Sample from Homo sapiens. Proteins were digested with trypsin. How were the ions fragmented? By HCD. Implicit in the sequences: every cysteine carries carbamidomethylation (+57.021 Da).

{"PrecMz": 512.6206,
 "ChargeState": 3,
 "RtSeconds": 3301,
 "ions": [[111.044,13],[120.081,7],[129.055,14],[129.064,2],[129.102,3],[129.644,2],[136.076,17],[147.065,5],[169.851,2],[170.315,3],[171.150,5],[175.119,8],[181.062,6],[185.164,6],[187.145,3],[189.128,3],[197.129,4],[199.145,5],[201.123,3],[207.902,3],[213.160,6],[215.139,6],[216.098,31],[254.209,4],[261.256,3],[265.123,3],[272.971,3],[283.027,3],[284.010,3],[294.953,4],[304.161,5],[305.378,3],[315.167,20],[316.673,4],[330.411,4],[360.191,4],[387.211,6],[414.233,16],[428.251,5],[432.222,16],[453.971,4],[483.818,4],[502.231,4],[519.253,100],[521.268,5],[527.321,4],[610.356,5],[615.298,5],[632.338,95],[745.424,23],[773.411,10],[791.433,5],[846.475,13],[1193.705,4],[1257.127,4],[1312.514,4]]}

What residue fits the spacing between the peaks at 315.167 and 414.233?
The interval measures 99.066 and matches valine (V), residue mass 99.068.

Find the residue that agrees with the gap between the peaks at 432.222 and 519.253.
gap=87.031; residue=serine (S); residue mass=87.032

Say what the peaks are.
y4 = 519.253, y5 = 632.338, b2 = 216.098, y6 = 745.424, b3 = 315.167, immonium Y = 136.076, b4 = 414.233, y3 = 432.222, y7 = 846.475, y1 = 175.119, internal VL = 213.160, internal TL = 215.139, internal VL-CO = 185.164, internal VV-CO = 171.150, b7 = 791.433, y2 = 304.161, internal VV = 199.145, b5 = 527.321, internal TL-H2O = 197.129, y5++ = 316.673, y4-NH3 = 502.231, internal LS = 201.123, internal TL-CO = 187.145

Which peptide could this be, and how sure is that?
SQVVLYTLLSQER
Certainty: 0.99

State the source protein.
DNA replication ATP-dependent helicase/nuclease DNA2 (DNA2, P51530), residues 312 to 324.

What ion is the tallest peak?
What appears at m/z 519.253 is y4, namely the last 4 residues (SQER), charge 1+.

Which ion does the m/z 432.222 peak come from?
The annotation at m/z 432.222 is y3, which stands for the last 3 residues (QER), charge 1+.

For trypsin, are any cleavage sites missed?
No site was missed.